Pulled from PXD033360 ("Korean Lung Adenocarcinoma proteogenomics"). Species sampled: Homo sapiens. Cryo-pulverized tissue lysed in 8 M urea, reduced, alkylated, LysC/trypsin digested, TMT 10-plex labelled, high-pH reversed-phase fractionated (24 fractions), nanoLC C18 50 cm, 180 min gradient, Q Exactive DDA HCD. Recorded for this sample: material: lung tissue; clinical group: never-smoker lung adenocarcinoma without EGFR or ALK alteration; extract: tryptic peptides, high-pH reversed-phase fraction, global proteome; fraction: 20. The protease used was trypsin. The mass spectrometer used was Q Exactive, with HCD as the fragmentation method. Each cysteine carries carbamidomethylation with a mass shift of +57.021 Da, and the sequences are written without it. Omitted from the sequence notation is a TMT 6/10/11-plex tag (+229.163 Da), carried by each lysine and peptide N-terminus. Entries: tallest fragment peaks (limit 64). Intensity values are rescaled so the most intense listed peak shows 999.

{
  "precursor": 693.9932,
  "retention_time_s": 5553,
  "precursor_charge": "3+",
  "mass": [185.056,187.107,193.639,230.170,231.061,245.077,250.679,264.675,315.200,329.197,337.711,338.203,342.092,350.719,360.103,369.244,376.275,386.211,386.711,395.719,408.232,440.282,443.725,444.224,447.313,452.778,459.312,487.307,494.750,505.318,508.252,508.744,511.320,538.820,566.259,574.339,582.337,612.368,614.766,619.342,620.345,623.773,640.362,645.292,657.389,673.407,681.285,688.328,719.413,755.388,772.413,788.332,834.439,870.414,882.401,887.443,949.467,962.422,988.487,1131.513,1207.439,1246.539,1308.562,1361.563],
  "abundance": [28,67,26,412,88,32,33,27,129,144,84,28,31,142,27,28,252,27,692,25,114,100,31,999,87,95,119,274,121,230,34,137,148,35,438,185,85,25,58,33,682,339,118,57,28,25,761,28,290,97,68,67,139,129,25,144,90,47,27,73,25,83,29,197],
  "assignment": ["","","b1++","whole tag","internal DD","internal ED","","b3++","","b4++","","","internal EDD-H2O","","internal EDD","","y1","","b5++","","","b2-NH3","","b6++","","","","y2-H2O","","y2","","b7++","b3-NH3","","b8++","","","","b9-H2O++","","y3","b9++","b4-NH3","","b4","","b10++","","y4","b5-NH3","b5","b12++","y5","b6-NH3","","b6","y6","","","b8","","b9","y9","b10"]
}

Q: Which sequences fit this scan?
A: RAAEDDEDDDVDT[Formyl]K - 0.90

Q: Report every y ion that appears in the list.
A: y1, y2, y3, y4, y5, y6 and y9.

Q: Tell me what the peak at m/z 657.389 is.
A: The signal at m/z 657.389 is annotated b4: the first 4 residues (RAAE), charge 1+.

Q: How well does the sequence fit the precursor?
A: Error -3.3 ppm vs. calculated m/z 693.9955.